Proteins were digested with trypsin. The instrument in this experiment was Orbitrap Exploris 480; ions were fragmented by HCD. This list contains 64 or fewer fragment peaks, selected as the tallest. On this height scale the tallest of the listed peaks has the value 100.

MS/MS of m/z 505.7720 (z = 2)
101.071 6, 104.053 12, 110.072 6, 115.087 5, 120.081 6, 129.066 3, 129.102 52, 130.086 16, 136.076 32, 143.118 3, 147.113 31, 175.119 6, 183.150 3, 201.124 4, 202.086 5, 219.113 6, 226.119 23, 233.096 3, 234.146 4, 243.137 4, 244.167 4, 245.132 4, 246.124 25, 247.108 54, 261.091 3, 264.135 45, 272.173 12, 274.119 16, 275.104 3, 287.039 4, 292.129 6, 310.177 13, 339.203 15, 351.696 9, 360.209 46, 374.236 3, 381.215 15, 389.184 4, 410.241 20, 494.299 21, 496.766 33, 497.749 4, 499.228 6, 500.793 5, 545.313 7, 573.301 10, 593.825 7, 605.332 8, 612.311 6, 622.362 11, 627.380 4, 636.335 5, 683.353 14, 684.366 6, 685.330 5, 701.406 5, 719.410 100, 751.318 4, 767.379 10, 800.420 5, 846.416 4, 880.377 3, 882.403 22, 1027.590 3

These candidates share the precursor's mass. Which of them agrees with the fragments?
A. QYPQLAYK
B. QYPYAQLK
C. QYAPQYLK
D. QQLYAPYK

Choice A, QYPQLAYK.

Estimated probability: 99%
Assignments:
a1 101.071
y1-H2O 129.102
y1-NH3 130.086
Imm-Y 136.076
y1 147.113
internal PQ 226.119
a2 264.135
b2-H2O 274.119
b2-NH3 275.104
b2 292.129
y2 310.177
internal PQL 339.203
y6-NH3 2+ 351.696
y6 2+ 360.209
y3 381.215
b3 389.184
internal PQLA 410.241
y4 494.299
precursor-H2O 2+ 496.766
b4-H2O 499.228
internal PQLAY 573.301
y5-NH3 605.332
b5-H2O 612.311
y5 622.362
b6-H2O 683.353
y6 719.410
b7-H2O 846.416